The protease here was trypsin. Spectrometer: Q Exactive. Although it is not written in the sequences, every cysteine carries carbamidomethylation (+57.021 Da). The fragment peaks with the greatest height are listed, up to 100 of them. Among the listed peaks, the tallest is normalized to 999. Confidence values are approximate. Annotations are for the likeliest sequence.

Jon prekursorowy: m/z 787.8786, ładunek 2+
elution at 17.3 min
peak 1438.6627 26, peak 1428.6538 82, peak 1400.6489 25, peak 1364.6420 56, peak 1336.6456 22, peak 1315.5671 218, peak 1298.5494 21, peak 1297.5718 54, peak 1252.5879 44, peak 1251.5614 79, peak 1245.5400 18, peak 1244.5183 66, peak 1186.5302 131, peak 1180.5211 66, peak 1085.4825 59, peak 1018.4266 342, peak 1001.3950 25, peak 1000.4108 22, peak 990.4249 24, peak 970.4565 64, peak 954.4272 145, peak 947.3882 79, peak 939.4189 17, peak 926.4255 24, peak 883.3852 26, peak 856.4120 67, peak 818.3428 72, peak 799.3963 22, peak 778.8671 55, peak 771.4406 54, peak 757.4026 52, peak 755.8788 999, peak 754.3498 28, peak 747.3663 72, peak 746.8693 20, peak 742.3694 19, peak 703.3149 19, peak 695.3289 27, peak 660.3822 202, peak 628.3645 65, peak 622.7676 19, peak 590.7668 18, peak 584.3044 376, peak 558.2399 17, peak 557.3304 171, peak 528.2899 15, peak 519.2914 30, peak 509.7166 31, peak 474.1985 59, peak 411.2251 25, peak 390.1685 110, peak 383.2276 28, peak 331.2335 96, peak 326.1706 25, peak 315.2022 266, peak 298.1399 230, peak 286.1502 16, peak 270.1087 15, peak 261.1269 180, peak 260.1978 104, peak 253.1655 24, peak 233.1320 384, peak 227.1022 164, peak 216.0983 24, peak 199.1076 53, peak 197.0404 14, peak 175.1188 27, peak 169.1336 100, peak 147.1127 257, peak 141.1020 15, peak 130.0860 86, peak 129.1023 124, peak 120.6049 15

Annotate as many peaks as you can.
129.1023: y1-H2O | 130.0860: y1-NH3 | 147.1127: y1 | 260.1978: y2 | 286.1502: b2 | 298.1399: internal EAP | 331.2335: y3 | 411.2251: internal PEAI | 474.1985: b8++ | 509.7166: b9++ | 557.3304: y5 | 558.2399: b10++ | 622.7676: b11++ | 628.3645: y6 | 703.3149: b6 | 754.3498: b7-CH4SO | 755.8788: precursor-CH4SO++ | 757.4026: y7 | 778.8671: precursor-H2O++ | 818.3428: b7 | 883.3852: b8-CH4SO | 947.3882: b8 | 954.4272: b9-CH4SO | 990.4249: a9 | 1000.4108: b9-H2O | 1001.3950: b9-NH3 | 1018.4266: b9 | 1180.5211: b11-CH4SO | 1244.5183: b11 | 1251.5614: b12-CH4SO | 1298.5494: b12-NH3 | 1315.5671: b12 | 1364.6420: b13-CH4SO | 1400.6489: y13-H2O | 1428.6538: b13

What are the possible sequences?
* REQAAM[Oxidation]DEAPEAIK (confidence 99%)
Probable second peptide in the scan: M[Oxidation]IETDNGSQPGDPAK, charge 2, m/z 788.35; its peaks: 261.1269: b2 | 315.2022: y3 | 390.1685: b3 | 584.3044: y6 | 799.3963: y8 | 856.4120: y9 | 970.4565: y10 | 1085.4825: y11 | 1186.5302: y12